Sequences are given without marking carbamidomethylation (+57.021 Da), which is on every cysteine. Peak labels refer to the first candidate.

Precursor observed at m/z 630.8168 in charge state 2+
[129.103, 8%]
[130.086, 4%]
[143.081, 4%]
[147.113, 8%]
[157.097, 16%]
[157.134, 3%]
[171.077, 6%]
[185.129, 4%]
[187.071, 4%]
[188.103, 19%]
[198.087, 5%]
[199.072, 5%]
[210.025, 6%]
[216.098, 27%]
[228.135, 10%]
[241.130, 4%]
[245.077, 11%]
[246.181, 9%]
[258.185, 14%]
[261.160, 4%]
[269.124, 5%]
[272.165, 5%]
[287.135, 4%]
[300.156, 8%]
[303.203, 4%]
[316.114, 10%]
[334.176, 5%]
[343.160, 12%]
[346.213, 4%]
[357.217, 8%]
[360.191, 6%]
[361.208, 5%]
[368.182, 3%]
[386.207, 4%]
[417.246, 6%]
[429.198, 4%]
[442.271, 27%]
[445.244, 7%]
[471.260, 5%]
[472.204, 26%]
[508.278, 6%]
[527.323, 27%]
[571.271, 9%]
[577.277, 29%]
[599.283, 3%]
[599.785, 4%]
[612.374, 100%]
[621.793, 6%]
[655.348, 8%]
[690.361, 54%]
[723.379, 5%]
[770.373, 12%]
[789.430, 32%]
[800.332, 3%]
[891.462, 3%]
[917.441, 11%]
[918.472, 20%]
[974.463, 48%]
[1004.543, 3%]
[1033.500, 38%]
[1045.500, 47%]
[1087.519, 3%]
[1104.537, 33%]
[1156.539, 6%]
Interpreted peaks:
147.113,y1+
246.181,y2+
303.203,y3+
417.246,y4+
577.277,y5+
690.361,y6+
789.430,y7+
918.472,y8+
1033.500,y9+
1104.537,y10+
157.097,b1+
228.135,b2+
343.160,b3+
472.204,b4+
571.271,b5+
130.086,y1-NH3+
1087.519,y10-NH3+
129.103,a1+
316.114,internal-ADE
Top candidate: [+43.0058]-LADEVLCNGVK
Confidence: probable
Modified residues: carbamylation on the N-terminus
Formula: C52H89N15O19S
Precursor error: +0.8 ppm
Backbone bonds with an ion: 10 of 10
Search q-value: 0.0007
Protein's organism: Dehalococcoides mccartyi
Observed mass: 1259.619 Da
Order not fixed by the main ion series: none

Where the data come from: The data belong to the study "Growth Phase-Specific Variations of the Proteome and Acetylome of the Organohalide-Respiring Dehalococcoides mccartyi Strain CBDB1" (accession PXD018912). This one is from Dehalococcoides mccartyi CBDB1. For digestion, trypsin was used.